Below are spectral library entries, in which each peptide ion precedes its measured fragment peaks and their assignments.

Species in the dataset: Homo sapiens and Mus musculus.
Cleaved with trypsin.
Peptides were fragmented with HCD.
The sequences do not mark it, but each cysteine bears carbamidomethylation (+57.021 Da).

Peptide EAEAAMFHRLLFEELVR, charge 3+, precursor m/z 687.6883
110.071  7 (imm H)
120.080  15 (imm F)
129.102  9
130.050  7
136.075  7
155.081  28
173.092  50 (a2)
175.119  20 (y1)
183.076  34 (b2-H2O)
201.087  46 (b2)
272.124  7 (AEA internal)
284.123  8
312.119  28 (b3-H2O)
330.129  12 (b3)
383.156  24 (b4-H2O)
387.271  7 (y3)
454.193  15 (b5-H2O)
513.230  10 (b9-H2O++)
516.314  8 (y4)
554.303  7
569.773  6 (b10-H2O++)
577.982  12 (y14+++)
587.850  17 (y9++)
614.995  11
645.357  11 (y5)
656.379  33 (y10++)
681.688  30 (prec-H2O+++)
729.913  65 (y11++)
792.426  28 (y6)
794.394  8
795.434  91 (y12++)
830.952  98 (y13++)
866.472  100 (y14++)
905.509  11 (y7)
916.951  6
921.988  9 (y15-H2O++)
922.483  13 (y15-NH3++)
930.992  80 (y15++)
966.511  21 (y16++)
1018.595  10 (y8)
Confidence: very high

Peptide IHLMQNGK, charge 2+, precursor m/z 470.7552
110.071  39 (imm H)
110.080  3
129.102  11 (y1-H2O)
130.086  5 (y1-NH3)
138.066  3
147.113  7 (y1)
166.061  58
178.135  7
204.134  11 (y2)
223.155  32 (a2)
234.123  27
251.150  85 (b2)
260.107  4 (MQ internal)
301.150  5 (y3-NH3)
318.177  16 (y3)
364.182  3
364.233  15 (b3)
373.192  5 (LMQ internal)
391.697  3
394.171  3
405.211  3
405.700  10 (y7-NH3++)
412.181  3
414.213  100 (y7++)
428.224  4 (y4-H2O)
429.209  10 (y4-NH3)
446.237  9 (y4)
453.239  3
498.251  4
510.245  3 (HLMQ internal)
560.253  6 (y5-NH3)
569.802  7
577.276  36 (y5)
623.329  3 (b5)
672.357  3
673.330  10 (y6-NH3)
674.342  3
681.316  3
690.360  80 (y6)
827.414  11 (y7)
Confidence: very high